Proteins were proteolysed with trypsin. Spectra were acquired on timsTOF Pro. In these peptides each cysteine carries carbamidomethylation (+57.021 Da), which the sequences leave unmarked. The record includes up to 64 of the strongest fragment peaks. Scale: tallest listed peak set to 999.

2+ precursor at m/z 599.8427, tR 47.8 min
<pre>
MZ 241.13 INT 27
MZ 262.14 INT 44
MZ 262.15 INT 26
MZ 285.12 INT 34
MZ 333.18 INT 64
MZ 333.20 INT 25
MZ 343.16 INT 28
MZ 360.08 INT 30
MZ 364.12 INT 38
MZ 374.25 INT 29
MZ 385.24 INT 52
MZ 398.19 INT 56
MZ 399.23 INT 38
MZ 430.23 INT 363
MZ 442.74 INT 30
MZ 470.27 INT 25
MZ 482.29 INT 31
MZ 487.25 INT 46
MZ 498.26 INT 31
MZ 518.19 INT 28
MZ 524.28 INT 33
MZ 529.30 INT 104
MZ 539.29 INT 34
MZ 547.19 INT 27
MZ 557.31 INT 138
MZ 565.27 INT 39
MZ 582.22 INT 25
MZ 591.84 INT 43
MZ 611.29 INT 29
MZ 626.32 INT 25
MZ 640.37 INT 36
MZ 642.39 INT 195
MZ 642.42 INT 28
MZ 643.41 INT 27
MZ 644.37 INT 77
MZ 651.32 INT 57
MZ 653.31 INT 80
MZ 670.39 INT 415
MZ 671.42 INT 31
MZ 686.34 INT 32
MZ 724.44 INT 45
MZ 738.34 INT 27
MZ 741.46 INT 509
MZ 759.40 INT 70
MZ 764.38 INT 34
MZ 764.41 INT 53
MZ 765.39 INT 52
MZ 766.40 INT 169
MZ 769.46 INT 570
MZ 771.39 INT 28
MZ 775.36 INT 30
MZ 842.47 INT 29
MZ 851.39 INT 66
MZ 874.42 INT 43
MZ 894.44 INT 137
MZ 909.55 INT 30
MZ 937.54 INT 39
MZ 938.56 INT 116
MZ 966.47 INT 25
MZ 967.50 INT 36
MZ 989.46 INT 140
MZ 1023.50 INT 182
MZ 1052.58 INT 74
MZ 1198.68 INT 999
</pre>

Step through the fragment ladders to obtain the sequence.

Taking the precursor at m/z 599.8427 with its charge of 2+, we get a neutral mass of 1197.671 Da.

Series: y; read from: C-terminus; start: water plus a proton (19.018):
y2 262.14: +243.12 = a gap that fits D + K, or R + S (order open)
y3 333.18: +71.04 = A
y4 430.23: +97.05 = P
y5 529.30: +99.07 = V
y6 642.39: +113.09 = L/I
Remainder from the last y ion to MH+: 556.29 = an unassigned stretch

The b ions, taken from the N-terminus, build up from a proton (1.007):
b ion 399.23: +398.22 = an unassigned stretch
b ion 470.27: +71.04 = A
b ion 557.31: +87.04 = S
b ion 670.39: +113.08 = L/I
b ion 769.46: +99.07 = V
b ion 937.54: +168.08 = a gap that fits A + P (order open)
b ion 1052.58: +115.04 = D
From the end of the b ladder to the whole peptide (MH+, less water): 128.09 = K

These singly charged ions give only part of the sequence: [398.22 Da]ASLVPADK. Leu and Ile weigh the same, so both are written L.

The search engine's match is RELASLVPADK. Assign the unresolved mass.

REL weighs 398.228, for the gap of 398.22.
The whole peptide comes to 1197.672 Da, against 1197.671 measured.

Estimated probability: 99%
What each peak is: y2 262.14, y3 333.18, y4 430.23, y5 529.30, y6 642.39, b3 399.23, b4 470.27, b5 557.31, b6 670.39, b7 769.46, b9 937.54, b10 1052.58, b5-H2O 539.29, a7 741.46, a9 909.55, p 1198.68, internal LASL 385.24